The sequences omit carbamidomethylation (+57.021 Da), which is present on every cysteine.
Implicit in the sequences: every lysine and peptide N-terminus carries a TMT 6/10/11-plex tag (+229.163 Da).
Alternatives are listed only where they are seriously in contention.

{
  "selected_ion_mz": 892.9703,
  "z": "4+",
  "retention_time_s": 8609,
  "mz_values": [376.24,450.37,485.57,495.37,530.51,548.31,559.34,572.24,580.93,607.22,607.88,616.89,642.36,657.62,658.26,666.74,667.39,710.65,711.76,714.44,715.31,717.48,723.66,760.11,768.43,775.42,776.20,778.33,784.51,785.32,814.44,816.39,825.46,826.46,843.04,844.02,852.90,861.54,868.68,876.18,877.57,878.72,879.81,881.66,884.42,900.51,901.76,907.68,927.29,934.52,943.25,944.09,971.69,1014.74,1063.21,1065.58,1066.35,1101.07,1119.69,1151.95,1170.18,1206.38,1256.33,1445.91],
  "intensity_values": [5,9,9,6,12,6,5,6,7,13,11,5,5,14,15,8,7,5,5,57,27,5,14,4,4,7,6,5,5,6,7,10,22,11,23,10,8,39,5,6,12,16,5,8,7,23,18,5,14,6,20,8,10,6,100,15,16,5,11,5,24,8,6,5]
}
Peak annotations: 900.51 y8; 814.44 y16^2; 843.04 y17^2; 878.72 y18^2; 816.39 b6; 530.51 b9^2; 1445.91 b13; 723.66 b13^2; 907.68 b17^2; 943.25 b18^2; 971.69 b19^2; 785.32 y7-18
Top candidate: YPPSAATAATATLPSALAGPGAGACTIPEDLSLAR
Probability: 60%

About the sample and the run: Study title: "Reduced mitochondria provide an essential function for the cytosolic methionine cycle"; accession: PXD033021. Source organism: Paratrimastix pyriformis. Conditions of this sample: material: cells; tmt channels: differential centrifugation subcellular fractions (LOPIT). The peptides result from digestion with trypsin. The instrument was Orbitrap Fusion, and the fragmentation method was CID. Fragment m/z values are accurate only to about 0.5.